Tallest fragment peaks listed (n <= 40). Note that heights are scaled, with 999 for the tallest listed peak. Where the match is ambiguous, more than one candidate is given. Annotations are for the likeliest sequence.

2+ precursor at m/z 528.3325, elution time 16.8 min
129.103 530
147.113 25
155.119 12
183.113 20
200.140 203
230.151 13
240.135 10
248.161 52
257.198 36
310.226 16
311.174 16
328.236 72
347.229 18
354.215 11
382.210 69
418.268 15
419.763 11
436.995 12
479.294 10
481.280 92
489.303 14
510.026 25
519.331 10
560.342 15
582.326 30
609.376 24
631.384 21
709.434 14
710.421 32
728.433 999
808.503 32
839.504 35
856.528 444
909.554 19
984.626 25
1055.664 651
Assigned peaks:
147.113: y1 +K
248.161: y2 +T
347.229: y3 +V
418.268: y4 +A
489.303: y5 +A
560.342: y6 +A
631.384: y7 +A
728.433: y8 +P
856.528: y9 +K
984.626: y10 +K
200.140: b2 +AK
328.236: b3 +K
709.434: b8
808.503: b9 +V
909.554: b10 +T
129.103: y1-H2O
230.151: y2-H2O
710.421: y8-H2O
839.504: y9-NH3
419.763: y9-H2O++
183.113: b2-NH3
310.226: b3-H2O
519.331: p-H2O++
1055.664: p
240.135: internal PAA
257.198: internal KK
311.174: internal PAAA
382.210: internal PAAAA
481.280: internal PAAAAV
Putative peptide: AKKPAAAAVTK (prob. 99%)
Modified residues: none
Molecular formula: C47H86N14O13
Calculated monoisotopic mass: 1054.6499 Da
Matched intensity: 97%
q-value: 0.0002
Source protein: Histone H1.2 (H1-2, P15864)
Location: 158-168
Observed mass: 1054.650 Da

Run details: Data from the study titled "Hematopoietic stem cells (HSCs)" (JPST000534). The sample was sourced from Mus musculus. Sample details: material: hematopoietic stem cells. Proteins were proteolysed with trypsin. The peptides were measured on Orbitrap Fusion Lumos.